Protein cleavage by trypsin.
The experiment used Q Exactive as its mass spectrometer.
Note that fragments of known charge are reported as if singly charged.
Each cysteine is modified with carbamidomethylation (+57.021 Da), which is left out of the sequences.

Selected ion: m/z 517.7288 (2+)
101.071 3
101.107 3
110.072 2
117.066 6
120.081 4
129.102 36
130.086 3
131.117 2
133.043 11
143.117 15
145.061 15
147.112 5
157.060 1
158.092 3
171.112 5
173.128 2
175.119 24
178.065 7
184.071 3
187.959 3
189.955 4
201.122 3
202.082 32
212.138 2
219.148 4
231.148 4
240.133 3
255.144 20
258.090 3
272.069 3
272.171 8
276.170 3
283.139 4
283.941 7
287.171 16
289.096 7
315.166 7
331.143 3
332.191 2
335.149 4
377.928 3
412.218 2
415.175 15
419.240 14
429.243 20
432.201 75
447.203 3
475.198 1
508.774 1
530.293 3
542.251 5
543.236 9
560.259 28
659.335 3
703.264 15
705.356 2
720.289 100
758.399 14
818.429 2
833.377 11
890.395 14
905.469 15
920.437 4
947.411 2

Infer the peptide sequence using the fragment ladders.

For the precursor at m/z 517.7288 in charge state 2+, the neutral mass is 1033.443 Da.

y series | from C-terminus | start H2O + H+ (19.018):
y1 175.119: +156.101 = R
y2 335.149: +160.030 = C(+57.02)
y3 432.201: +97.052 = P
y4 560.259: +128.058 = Q
y5 720.289: +160.030 = C(+57.02)
y6 833.377: +113.088 = L/I
y7 890.395: +57.018 = G
y8 947.411: +57.016 = G
Delta mass, final y ion to intact peptide (MH+): 87.04 = S

Stepping through the b ions from the N-terminus, beginning from a proton (1.007):
b2 145.061: +144.054 = a gap that fits G + S (order open)
b3 202.082: +57.021 = G
b4 315.166: +113.084 = L/I
b5 475.198: +160.032 = C(+57.02)

The peptide that matches is SGGLCQPCR, with a calculated mass of 1033.443 Da. The mass differences alone cannot distinguish L from I.

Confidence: 99%
Fragment ions: imm. Q 101.071 | a2 117.066 | imm. C(cam) 133.043 | internal GL-CO 143.117 | b2 145.061 | y1-NH3 158.092 | internal GL 171.112 | y1 175.119 | b3-H2O 184.071 | b3 202.082 | internal PC 258.090 | a4 287.171 | internal CQ 289.096 | b4 315.166 | internal GLC 331.143 | y2 335.149 | y3-NH3 415.175 | y3 432.201 | a5 447.203 | b5 475.198 | y4-H2O 542.251 | y4-NH3 543.236 | y4 560.259 | y5-NH3 703.264 | y5 720.289 | y6 833.377 | y7 890.395 | y8 947.411